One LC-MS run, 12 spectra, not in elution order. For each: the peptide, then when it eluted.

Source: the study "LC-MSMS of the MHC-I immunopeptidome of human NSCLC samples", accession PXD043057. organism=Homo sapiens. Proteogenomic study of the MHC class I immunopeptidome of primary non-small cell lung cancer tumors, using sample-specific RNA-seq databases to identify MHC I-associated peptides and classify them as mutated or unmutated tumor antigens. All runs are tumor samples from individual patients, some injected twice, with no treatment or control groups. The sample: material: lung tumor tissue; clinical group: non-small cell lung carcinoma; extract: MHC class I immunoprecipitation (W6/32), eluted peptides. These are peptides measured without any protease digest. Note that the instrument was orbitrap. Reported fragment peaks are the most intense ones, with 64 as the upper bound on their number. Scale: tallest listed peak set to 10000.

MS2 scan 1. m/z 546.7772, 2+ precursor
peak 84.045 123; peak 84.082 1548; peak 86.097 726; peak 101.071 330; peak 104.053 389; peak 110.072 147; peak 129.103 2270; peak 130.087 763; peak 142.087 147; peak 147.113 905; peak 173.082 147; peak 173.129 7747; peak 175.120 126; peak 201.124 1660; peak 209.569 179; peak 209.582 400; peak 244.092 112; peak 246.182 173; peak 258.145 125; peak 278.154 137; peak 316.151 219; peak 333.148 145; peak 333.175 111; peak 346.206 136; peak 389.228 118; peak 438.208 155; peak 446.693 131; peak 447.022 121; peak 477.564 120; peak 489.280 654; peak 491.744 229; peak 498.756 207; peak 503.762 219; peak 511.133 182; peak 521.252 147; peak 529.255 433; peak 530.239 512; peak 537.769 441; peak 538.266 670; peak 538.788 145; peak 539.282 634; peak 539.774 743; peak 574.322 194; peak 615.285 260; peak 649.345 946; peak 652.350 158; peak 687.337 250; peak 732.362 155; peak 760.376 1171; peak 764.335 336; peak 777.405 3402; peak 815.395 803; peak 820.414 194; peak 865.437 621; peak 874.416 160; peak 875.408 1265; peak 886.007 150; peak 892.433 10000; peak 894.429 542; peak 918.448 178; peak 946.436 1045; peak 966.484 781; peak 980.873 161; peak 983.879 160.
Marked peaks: y1 +K = 147.11 | y2 +M = 278.15 | y5 +SRQ = 649.35 | y6 +Q = 777.41 | y7 +D = 892.43 | b2 +SI = 201.12 | b3 +D = 316.15 | b6 +QSR = 687.34 | b7 +Q = 815.40 | b8 +M = 946.44 | y1-H2O = 129.10 | y1-NH3 = 130.09 | y6-NH3 = 760.38 | y7-H2O = 874.42 | y7-NH3 = 875.41 | y7-NH3(2+) = 438.21 | a2 = 173.13 | a8 = 918.45 | prec-H2O(2+) = 537.77 | prec-NH3(2+) = 538.27 | DQ internal = 244.09 | imm. Q-NH3 = 84.05 | imm. K-NH3 = 84.08 | imm. L/I = 86.10 | imm. Q = 101.07 | imm. M = 104.05
Call: SIDQSRQMK (high)
tR = 14.7 min

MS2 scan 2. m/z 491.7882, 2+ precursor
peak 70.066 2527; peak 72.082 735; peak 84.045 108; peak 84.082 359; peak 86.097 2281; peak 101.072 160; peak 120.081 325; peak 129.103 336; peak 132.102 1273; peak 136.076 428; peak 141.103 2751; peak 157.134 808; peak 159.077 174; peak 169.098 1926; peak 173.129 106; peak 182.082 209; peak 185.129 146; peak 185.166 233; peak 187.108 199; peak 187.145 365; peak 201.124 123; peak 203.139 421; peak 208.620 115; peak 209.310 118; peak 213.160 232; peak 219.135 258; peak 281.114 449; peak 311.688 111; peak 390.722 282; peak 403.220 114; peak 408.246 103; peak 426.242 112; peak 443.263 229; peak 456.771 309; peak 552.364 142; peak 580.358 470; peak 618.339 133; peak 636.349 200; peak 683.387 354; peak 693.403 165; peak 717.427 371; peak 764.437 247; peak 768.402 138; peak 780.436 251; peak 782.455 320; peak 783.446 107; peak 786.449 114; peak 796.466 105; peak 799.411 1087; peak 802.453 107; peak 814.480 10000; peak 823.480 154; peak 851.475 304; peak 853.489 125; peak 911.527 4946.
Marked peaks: y1 +L = 132.10 | y2 +A = 203.14 | y7 = 717.43 | y8 +P = 814.48 | y9 +P = 911.53 | b2 +AP = 169.10 | b6(2+) = 311.69 | b7 +A = 693.40 | b8 +S = 780.44 | b8(2+) = 390.72 | b9 +A = 851.48 | b9(2+) = 426.24 | y2-H2O = 185.13 | y8-H2O = 796.47 | a2 = 141.10 | a9 = 823.48 | AS internal = 159.08 | imm. P = 70.07 | imm. L/I = 86.10
Call: APPSRLASAL (high)
tR = 56.0 min

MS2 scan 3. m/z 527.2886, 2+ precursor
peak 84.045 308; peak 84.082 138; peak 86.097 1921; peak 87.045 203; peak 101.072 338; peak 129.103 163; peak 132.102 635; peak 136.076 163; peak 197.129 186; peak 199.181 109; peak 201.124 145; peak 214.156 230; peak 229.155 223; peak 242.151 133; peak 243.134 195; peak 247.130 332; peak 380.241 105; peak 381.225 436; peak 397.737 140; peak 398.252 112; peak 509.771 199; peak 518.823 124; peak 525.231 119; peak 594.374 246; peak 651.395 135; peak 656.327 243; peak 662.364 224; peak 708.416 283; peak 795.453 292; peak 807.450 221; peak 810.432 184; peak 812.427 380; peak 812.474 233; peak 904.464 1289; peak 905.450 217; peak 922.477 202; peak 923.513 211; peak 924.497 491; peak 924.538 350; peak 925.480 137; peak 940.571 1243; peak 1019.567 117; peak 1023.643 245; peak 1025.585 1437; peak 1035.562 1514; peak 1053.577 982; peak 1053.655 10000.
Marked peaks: y1 +L = 132.10 | y2 +D = 247.13 | y6 = 656.33 | y7 +R = 812.43 | b2 +QI = 242.15 | b3 +R = 398.25 | b7 = 807.45 | b8 +D = 922.48 | b3-H2O = 380.24 | b3-NH3 = 381.23 | b6-NH3 = 662.36 | b8-H2O = 904.46 | b8-NH3 = 905.45 | a1 = 101.07 | a2 = 214.16 | prec = 1053.58 | PPSQD internal = 525.23 | imm. Q-NH3 = 84.05 | imm. L/I = 86.10
Call: QIRPPSQDL (high)
Likely co-fragmented peptide: LPRVQGGSQL/2 at m/z 527.80, with b5 = 594.37 | b6 = 651.40 | b7 = 708.42 | b8 = 795.45 | b9 = 923.51
tR = 48.5 min

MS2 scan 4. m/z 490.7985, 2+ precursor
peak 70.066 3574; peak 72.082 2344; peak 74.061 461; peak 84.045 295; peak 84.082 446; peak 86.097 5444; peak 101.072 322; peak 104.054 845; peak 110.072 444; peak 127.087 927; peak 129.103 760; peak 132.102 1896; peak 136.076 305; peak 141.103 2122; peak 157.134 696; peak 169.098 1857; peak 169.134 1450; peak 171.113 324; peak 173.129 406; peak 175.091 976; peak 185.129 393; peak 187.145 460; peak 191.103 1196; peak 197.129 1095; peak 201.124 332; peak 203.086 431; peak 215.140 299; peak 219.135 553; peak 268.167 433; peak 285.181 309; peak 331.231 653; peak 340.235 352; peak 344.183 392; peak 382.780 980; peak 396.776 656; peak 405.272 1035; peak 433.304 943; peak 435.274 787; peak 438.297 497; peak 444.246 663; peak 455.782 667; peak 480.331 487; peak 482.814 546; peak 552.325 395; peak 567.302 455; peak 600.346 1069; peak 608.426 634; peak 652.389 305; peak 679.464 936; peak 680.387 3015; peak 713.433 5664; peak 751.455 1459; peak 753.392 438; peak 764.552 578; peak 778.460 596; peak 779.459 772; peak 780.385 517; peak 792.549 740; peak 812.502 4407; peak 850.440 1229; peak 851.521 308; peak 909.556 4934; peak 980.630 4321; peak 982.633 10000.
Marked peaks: y1 +L = 132.10 | y5 = 444.25 | y6 +R = 600.35 | y7 +I = 713.43 | y8 +V = 812.50 | y9 +P = 909.56 | b2 +AP = 169.10 | b3 +V = 268.17 | y2-H2O = 215.14 | a2 = 141.10 | PV-CO internal = 169.13 | PV internal = 197.13 | imm. P = 70.07 | imm. V = 72.08 | imm. T = 74.06 | imm. L/I = 86.10
Call: APVIRPGGTL (high)
tR = 53.2 min

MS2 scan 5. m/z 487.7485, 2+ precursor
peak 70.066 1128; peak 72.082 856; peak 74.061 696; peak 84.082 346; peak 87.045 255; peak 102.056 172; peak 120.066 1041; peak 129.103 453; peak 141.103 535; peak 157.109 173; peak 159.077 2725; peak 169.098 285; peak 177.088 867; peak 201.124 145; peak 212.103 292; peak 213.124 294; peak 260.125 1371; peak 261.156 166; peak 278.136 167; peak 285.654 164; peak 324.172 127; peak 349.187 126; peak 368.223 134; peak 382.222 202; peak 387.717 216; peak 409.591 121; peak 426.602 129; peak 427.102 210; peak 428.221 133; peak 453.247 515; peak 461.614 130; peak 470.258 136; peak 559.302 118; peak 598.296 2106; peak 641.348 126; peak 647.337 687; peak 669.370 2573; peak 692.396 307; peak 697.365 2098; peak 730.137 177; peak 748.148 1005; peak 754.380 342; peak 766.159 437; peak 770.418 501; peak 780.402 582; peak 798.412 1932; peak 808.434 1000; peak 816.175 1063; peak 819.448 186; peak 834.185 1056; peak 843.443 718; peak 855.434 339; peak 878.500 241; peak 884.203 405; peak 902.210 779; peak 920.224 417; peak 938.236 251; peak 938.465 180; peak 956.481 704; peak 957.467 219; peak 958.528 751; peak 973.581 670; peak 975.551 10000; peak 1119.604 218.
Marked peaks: y1 +T = 120.07 | y2 +G = 177.09 | y3 +T = 278.14 | b5 = 598.30 | b6 +V = 697.37 | b6(2+) = 349.19 | b7 +T = 798.41 | b8 +G = 855.43 | b8(2+) = 428.22 | y1-H2O = 102.06 | y2-H2O = 159.08 | y3-H2O = 260.13 | b7-H2O = 780.40 | a6 = 669.37 | a7 = 770.42 | imm. P = 70.07 | imm. V = 72.08 | imm. T = 74.06
Call: SPREQVTGT (high)
tR = 16.8 min

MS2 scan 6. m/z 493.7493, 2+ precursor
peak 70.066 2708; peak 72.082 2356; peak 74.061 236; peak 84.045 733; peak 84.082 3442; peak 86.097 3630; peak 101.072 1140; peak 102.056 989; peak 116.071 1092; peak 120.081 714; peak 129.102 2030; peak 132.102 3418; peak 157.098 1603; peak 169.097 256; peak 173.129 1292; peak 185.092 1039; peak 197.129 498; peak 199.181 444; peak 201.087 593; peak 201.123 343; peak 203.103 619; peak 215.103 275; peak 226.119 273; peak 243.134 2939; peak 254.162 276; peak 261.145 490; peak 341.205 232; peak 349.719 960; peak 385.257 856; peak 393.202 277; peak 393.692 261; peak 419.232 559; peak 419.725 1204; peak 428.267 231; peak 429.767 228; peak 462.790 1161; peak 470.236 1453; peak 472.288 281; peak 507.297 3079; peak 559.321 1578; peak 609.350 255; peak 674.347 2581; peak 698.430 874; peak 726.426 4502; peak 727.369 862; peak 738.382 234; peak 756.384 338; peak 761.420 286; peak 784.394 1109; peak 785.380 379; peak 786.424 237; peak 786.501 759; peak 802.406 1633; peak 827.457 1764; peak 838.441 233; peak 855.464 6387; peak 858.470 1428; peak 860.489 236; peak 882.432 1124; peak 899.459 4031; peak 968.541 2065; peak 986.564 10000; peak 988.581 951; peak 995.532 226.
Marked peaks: y1 +L = 132.10 | y3 +PR = 385.26 | y4 +S = 472.29 | y5 +S = 559.32 | y6 +D = 674.35 | y7 +Q = 802.41 | y8 +P = 899.46 | b2 +SP = 185.09 | y7-H2O = 784.39 | y7-NH3 = 785.38 | y8-NH3 = 882.43 | a2 = 157.10 | imm. P = 70.07 | imm. Q-NH3 = 84.05 | imm. L/I = 86.10 | imm. Q = 101.07
Call: SPQDSSPRL (fairly high)
tR = 33.9 min

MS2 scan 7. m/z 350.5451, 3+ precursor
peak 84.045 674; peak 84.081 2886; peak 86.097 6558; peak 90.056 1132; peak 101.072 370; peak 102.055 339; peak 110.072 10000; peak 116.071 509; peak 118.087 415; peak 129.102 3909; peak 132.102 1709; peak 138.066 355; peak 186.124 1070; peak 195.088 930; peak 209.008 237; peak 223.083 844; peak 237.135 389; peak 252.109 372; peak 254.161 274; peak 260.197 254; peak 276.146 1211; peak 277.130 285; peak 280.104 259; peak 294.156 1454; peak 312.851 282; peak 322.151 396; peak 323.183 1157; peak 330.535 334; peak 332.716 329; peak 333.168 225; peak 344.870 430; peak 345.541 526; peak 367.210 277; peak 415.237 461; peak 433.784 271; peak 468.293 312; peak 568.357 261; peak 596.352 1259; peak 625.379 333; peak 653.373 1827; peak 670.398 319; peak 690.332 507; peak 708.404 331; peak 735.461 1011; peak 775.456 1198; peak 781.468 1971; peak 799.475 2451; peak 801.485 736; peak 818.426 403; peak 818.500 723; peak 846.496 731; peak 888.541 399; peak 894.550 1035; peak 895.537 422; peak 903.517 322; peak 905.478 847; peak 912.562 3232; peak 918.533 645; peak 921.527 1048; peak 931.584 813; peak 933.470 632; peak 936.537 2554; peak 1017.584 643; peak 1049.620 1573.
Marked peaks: y1 +L = 132.10 | y2 +K = 260.20 | y7 = 818.50 | y8 +C = 921.53 | b6(2+) = 367.21 | b8 +GK = 918.53 | y7-NH3 = 801.49 | prec-NH3(3+) = 344.87 | prec = 1049.62 | imm. Q-NH3 = 84.05 | imm. K-NH3 = 84.08 | imm. L/I = 86.10 | imm. Q = 101.07
Call: KCLFIQGKL (fairly high)
tR = 24.7 min

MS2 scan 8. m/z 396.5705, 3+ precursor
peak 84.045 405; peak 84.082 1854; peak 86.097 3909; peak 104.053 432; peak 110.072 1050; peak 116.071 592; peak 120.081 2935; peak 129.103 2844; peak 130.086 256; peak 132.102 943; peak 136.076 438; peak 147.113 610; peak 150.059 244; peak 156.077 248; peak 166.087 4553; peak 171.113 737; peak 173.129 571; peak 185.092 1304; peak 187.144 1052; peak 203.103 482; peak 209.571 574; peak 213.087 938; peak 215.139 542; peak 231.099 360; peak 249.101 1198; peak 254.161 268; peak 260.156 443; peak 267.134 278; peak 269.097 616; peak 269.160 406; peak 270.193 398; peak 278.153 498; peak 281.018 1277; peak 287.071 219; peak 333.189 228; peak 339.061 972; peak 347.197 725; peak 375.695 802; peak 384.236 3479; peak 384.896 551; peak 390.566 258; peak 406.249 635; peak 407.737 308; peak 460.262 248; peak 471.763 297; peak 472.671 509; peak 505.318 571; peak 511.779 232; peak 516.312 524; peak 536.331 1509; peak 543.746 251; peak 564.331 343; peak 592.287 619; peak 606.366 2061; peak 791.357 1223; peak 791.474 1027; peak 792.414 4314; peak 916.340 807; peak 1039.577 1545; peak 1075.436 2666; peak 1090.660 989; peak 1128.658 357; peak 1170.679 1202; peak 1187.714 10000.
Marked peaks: y1 +K = 147.11 | y2 +M = 278.15 | y3 +K = 406.25 | y4 +V = 505.32 | y5 +T = 606.37 | b2 +RI = 270.19 | b3 +N = 384.24 | y1-H2O = 129.10 | y1-NH3 = 130.09 | b5-H2O = 564.33 | b6-H2O(2+) = 333.19 | prec-H2O(3+) = 390.57 | imm. K-NH3 = 84.08 | imm. L/I = 86.10 | imm. M = 104.05
Call: RINPTTVKMK (high)
tR = 28.3 min

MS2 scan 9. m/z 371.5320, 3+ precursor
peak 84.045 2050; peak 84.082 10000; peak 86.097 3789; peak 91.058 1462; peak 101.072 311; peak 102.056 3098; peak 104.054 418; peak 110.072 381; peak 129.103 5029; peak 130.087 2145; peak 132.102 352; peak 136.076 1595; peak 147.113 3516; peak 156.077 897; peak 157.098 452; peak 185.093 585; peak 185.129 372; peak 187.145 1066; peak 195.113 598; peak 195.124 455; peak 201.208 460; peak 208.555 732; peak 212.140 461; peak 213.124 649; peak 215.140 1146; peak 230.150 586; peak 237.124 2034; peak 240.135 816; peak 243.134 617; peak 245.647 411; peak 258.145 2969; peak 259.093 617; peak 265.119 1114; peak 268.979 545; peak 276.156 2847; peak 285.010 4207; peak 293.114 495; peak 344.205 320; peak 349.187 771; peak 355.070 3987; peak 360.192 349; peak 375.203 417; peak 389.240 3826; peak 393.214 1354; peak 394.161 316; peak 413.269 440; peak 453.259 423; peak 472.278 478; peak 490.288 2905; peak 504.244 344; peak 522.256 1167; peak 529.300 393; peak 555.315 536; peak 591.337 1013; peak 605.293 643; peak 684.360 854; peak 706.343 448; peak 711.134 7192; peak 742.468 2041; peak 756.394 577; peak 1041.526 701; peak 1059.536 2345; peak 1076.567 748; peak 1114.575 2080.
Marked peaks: y1 +K = 147.11 | y2 +E = 276.16 | y3 +L = 389.24 | y3(2+) = 195.12 | y4 +T = 490.29 | y4(2+) = 245.65 | y5 +T = 591.34 | b2 +KT = 230.15 | b3 +Y = 393.21 | b4 +E = 522.26 | y1-H2O = 129.10 | y1-NH3 = 130.09 | y2-H2O = 258.15 | y4-H2O = 472.28 | b2-H2O = 212.14 | b2-NH3 = 213.12 | b3-H2O = 375.20 | b4-H2O = 504.24 | b5-H2O = 605.29 | b6-H2O = 706.34 | TYE internal = 394.16 | imm. E-H2O = 84.05 | imm. K-NH3 = 84.08 | imm. L/I = 86.10 | imm. E = 102.06 | imm. Y = 136.08
Call: KTYETTLEK (high)
tR = 25.7 min

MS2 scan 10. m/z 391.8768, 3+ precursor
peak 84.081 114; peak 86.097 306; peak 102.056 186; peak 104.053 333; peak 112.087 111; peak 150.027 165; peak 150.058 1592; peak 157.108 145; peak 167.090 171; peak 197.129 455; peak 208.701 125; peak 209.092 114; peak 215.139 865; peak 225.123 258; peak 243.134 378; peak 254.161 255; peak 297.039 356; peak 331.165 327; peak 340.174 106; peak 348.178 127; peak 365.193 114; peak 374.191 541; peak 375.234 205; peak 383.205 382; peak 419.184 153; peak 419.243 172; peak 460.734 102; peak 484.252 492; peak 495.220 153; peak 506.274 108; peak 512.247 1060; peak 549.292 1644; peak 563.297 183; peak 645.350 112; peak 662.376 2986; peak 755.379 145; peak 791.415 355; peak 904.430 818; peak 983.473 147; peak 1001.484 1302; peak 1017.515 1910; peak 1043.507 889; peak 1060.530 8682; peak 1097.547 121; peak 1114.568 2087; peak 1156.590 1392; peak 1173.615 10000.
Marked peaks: y3 +MRL = 419.24 | y5 +SR = 662.38 | y6 +E = 791.42 | y7(2+) +E = 460.73 | y8 +P = 1017.52 | b2 +RP = 254.16 | b3 +E = 383.21 | b4 +E = 512.25 | b6 +SR = 755.38 | y5-NH3 = 645.35 | b3-H2O = 365.19 | b4-NH3 = 495.22 | a4 = 484.25 | prec = 1173.62 | imm. L/I = 86.10 | imm. E = 102.06 | imm. M = 104.05 | imm. R-NH3 = 112.09
Call: RPEESRMRL (high)
tR = 32.8 min

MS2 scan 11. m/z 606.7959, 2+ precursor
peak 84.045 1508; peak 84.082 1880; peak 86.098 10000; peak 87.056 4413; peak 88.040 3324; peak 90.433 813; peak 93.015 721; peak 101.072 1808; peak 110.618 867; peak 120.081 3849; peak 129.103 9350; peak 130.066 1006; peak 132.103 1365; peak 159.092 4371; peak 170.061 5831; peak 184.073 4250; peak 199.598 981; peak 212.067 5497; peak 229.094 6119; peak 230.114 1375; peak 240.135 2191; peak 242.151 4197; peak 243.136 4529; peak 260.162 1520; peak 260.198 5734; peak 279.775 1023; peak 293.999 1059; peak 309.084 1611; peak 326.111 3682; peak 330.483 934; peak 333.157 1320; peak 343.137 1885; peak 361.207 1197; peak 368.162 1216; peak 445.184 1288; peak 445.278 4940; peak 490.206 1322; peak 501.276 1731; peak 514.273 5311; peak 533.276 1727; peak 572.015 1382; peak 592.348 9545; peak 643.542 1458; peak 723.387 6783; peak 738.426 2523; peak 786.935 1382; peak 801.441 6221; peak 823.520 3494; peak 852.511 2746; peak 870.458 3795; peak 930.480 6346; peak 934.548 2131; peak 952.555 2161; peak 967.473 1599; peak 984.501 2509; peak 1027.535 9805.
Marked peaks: y1 +L = 132.10 | y2 +K = 260.20 | y4 +GQ = 445.28 | y5 +F = 592.35 | y6 +M = 723.39 | y7 +F = 870.46 | y8 +N = 984.50 | b2 +NN = 229.09 | b3 +N = 343.14 | b4 +F = 490.21 | y8-NH3 = 967.47 | b2-NH3 = 212.07 | b3-NH3 = 326.11 | a1 = 87.06 | FGQ internal = 333.16 | imm. Q-NH3 = 84.05 | imm. K-NH3 = 84.08 | imm. L/I = 86.10 | imm. Q = 101.07 | imm. F = 120.08
Call: NNNFMFGQKL (high)
tR = 81.7 min

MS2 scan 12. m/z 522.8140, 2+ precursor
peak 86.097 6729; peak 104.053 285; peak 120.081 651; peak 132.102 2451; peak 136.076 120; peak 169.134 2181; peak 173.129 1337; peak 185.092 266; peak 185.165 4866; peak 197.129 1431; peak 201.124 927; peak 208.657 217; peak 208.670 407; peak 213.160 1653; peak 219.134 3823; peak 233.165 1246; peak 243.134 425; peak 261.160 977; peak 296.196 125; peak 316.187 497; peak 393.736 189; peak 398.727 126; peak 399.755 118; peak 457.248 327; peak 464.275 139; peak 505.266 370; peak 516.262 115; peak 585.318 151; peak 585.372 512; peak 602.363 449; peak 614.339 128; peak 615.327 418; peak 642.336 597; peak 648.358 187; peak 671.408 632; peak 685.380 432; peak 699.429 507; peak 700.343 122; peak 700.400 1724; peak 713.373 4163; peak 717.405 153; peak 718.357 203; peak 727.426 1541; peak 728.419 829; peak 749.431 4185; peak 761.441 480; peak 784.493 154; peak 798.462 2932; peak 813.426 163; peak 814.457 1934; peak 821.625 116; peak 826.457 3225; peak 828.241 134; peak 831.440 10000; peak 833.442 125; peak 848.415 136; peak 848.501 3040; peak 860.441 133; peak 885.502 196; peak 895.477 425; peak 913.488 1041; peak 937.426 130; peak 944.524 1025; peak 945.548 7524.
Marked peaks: y1 +L = 132.10 | y2 +S = 219.13 | y5 +RNL = 602.36 | y6 +F = 749.43 | y7 +V = 848.50 | y8 +P = 945.55 | b2 +VP = 197.13 | b3 +V = 296.20 | y2-H2O = 201.12 | y8-H2O(2+) = 464.28 | a2 = 169.13 | PVFRN internal = 614.34 | PVFRNL internal = 727.43 | imm. L/I = 86.10 | imm. F = 120.08
Call: VPVFRNLSL (high)
Likely co-fragmented peptide: VLMDRLPSL/2 at m/z 522.30, with b2 = 213.16 | y3 = 316.19 | y5 = 585.37 | b5 = 615.33 | y6 = 700.40 | b6 = 728.42 | y7 = 831.44 | y8 = 944.52
tR = 88.4 min